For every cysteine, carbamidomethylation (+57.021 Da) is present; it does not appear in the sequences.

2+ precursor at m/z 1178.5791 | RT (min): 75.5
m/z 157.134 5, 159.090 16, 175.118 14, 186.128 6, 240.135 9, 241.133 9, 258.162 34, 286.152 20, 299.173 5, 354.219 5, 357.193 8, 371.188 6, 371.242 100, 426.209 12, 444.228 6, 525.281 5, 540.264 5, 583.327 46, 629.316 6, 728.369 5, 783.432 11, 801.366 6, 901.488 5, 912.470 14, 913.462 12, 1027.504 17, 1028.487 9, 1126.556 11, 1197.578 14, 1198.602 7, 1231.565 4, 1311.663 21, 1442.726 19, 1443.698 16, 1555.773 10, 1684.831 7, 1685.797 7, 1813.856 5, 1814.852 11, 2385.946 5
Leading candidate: WVASVEELMNAVDESIPDPVR
ID confidence: very high, 99%
Chemical formula: C103H162N26O35S
Calculated mass: 2355.1417 Da
Precursor mass error: +0.8 ppm
Explained intensity: 71%
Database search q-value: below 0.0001
Organism: Mycobacterium tuberculosis
Observed mass: 2355.144 Da
Order taken from the database: W1-V2, L8-M9, N10-A11, S15-I16, P17-D18, P19-V20
Peak annotations:
159.09: Imm-W
175.12: y1
258.16: a2
286.15: b2
354.22: y3-17
357.19: b3
371.24: y3
426.21: b4-18
444.23: b4
525.28: b5-18
583.33: y5
783.43: y7
801.37: b7
912.47: y8
1027.50: y9
1126.56: y10
1311.66: y12
1555.77: y14
1684.83: y15
1813.86: y16
1814.85: y16 iso1

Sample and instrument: This one is from Mycobacterium tuberculosis. The sample: material: cells; medium: Middlebrook 7H9 with OADC; extract: whole-cell lysate, in-gel trypsin digest. Protease used: trypsin. Measured on Q Exactive.